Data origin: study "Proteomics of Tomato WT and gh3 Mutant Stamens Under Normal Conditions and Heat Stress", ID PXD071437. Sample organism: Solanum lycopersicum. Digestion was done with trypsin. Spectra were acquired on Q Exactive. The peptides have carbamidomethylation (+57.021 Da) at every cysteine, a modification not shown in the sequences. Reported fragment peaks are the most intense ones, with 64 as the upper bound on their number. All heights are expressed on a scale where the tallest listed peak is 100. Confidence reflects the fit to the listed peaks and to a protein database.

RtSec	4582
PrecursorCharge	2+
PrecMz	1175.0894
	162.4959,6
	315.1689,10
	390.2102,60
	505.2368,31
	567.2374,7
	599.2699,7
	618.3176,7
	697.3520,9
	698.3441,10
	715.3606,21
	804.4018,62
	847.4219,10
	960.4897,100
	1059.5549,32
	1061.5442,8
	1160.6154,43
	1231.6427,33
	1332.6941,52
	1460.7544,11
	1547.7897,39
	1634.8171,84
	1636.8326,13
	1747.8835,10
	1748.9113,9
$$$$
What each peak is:
int(SNL) 315.1689
y4 390.2102
y5 505.2368
y6 618.3176
b7-18 697.3520
b7-17 698.3441
b7 715.3606
y7 804.4018
y9 960.4897
y10 1059.5549
y11 1160.6154
y12 1231.6427
y13 1332.6941
y14 1460.7544
y15 1547.7897
y16 1634.8171
y17 1747.8835
Best match: VATESNLSSQTATVGVWIDAGSR (secure)
Elemental formula: C99H161N29O37
Intensity explained: 91%
Backbone bonds with an ion: 13 of 22
From protein: mitochondrial processing peptidase (A0A3Q7GGP4)
Location: 131-153
Taxon: Solanum lycopersicum